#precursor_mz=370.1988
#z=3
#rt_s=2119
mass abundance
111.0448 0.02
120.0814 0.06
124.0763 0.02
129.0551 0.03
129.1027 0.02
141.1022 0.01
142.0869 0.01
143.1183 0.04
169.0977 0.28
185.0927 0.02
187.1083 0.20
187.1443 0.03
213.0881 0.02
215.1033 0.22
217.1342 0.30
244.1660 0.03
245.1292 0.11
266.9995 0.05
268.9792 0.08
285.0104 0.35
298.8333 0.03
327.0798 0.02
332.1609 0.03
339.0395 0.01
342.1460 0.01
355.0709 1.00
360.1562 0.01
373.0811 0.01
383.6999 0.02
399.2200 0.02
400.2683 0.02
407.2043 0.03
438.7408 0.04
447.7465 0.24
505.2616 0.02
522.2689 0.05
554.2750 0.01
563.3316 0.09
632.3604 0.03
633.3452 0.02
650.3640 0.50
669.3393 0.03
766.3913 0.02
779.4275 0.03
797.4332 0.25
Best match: VDPFSYRPK - 99%
PTMs: none; Theoretical neutral mass: 1107.5713 Da; Precursor error: +3.0 ppm; Explained intensity: 42%; Bond coverage: 7 of 8; Measured neutral mass: 1107.575 Da; Residues the ladder does not order: P8-K9
Labelled peaks:
m/z 120.0814: imm(F)
m/z 129.1027: y1-18
m/z 187.1083: a2
m/z 215.1033: b2
m/z 244.1660: y2
m/z 298.8333: y7^3
m/z 332.1609: internal PFS
m/z 360.1562: internal DPF
m/z 399.2200: y6^2
m/z 400.2683: y3
m/z 407.2043: internal SYR
m/z 438.7408: y7-18^2
m/z 447.7465: y7^2
m/z 505.2616: y8^2
m/z 554.2750: internal FSYR
m/z 563.3316: y4
m/z 650.3640: y5
m/z 779.4275: y6-18
m/z 797.4332: y6

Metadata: Organism of origin: Homo sapiens. Which fragmentation method? HCD.